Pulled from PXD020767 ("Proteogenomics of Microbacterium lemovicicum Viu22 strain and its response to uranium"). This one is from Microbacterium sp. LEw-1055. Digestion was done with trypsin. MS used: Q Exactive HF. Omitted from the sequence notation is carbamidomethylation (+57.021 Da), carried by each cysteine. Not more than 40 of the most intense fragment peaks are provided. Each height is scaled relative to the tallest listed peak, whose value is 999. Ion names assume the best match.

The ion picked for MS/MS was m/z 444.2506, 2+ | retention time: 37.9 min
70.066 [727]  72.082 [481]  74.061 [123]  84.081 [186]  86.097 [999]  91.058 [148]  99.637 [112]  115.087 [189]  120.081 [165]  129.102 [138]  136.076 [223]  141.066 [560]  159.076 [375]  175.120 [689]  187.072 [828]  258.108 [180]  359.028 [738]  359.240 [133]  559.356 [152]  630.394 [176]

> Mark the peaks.
175.120	y1 +R
359.240	y3 +AL
559.356	y5 +SI
630.394	y6 +A
187.072	b2 +AD
258.108	b3 +A
159.076	a2
86.097	imm. L/I

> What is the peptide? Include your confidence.
ADAASIALR [firm, 98%]